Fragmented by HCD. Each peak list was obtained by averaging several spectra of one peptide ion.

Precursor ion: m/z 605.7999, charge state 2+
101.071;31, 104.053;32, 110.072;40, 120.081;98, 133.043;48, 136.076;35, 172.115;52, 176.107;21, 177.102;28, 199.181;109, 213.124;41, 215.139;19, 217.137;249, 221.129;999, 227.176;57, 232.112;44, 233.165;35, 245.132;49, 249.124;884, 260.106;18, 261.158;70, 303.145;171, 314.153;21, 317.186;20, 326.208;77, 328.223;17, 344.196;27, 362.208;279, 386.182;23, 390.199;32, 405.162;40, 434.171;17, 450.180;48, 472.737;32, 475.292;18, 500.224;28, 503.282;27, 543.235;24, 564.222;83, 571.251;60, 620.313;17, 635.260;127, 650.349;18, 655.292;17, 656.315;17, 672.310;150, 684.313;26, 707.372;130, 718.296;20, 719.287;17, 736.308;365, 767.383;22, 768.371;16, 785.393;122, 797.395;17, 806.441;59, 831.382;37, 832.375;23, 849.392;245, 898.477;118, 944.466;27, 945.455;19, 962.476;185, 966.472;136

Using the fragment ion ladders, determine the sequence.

Converting the precursor at m/z 605.7999 (2+) to neutral mass gives 1209.585 Da.

y series (read from the C-terminus; start 19.018, water plus a proton):
y2 303.145: +284.127 = a gap, perhaps F + H
y3 450.180: +147.035 = M(+15.99)
y4 564.222: +114.042 = N
y5 635.260: +71.038 = A
y6 736.308: +101.048 = T
y7 849.392: +113.084 = L/I
y8 962.476: +113.084 = L/I
Delta mass, final y ion to intact peptide (MH+): 248.12 = a gap, perhaps F + T

b ladder as read from the N-terminus, with a proton (1.007) as the base:
b2 249.124: +248.117 = a gap, perhaps F + T
b3 362.208: +113.084 = L/I
b4 475.292: +113.084 = L/I

Combined: (248.117 Da)LLTANM(+15.99)(284.127 Da). These steps give only the mass of each gap. Mass does not tell L from I, so L stands for either.

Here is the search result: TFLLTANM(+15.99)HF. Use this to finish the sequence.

248.117 Da is TF, whose residues add up to 248.116.
284.127 Da is HF, whose residues add up to 284.127.
The whole peptide comes to 1209.585 Da, against 1209.585 measured.

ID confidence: very high, 99%
Fragment assignments:
104.053	immonium M
110.072	immonium H
120.081	immonium F
199.181	internal LL-CO
215.139	internal LT
221.129	a2
227.176	internal LL
233.165	internal FL-CO
249.124	b2
261.158	internal FL
303.145	y2
328.223	internal LLT
344.196	b3-H2O
362.208	b3
386.182	y3-CH4SO
434.171	internal TANM(+15.99)
450.180	y3
472.737	y8-H2O^2
475.292	b4
500.224	y4-CH4SO
564.222	y4
635.260	y5
672.310	y6-CH4SO
718.296	y6-H2O
719.287	y6-NH3
736.308	y6
785.393	y7-CH4SO
831.382	y7-H2O
832.375	y7-H2O 13C
849.392	y7
898.477	y8-CH4SO
944.466	y8-H2O
945.455	y8-NH3
962.476	y8